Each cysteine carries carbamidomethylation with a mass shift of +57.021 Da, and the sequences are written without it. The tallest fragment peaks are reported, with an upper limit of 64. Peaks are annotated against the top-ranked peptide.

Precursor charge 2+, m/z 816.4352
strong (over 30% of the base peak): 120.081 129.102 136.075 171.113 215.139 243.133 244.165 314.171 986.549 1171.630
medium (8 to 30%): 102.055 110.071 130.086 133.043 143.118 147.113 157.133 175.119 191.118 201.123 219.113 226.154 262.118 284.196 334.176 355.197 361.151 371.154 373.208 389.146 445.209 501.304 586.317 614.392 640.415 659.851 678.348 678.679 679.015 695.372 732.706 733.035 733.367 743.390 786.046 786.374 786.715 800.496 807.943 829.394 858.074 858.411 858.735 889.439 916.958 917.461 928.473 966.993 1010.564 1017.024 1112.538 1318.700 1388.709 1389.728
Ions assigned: {"b2+": 243.133, "y2+": 244.165, "b3+": 314.171, "y1-H2O+": 129.102, "a2+": 215.139, "y11+": 1171.630, "y9+": 986.549, "F immonium": 120.081, "y3-H2O+": 355.197, "y13++": 695.372, "y1+": 147.113, "y12++": 659.851, "y4+": 501.304, "y13+": 1389.728, "y2-H2O+": 226.154, "b14++": 743.390, "AF-CO internal": 191.118, "y11++": 586.317, "y12+": 1318.700, "AF internal": 219.113, "y1-NH3+": 130.086, "y5+": 614.392, "y7+": 800.496, "b13+": 1388.709, "y3+": 373.208, "E immonium": 102.055}
Peptide call: LEAFGQGESVLKEPK
Confidence: near certain
Mass error: -0.5 ppm | Intensity explained: 58% | Species: Homo sapiens | Residues whose order the peaks leave open: L1-E2, G5-Q6, G7-E8, S9-V10

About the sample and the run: Organism: Homo sapiens. Sample details: run type: fraction series; strain: MHCC97H; material: cells; health: hepatocellular carcinoma; method: Q Exactive, data-dependent LC-MS/MS. Fragmentation = HCD.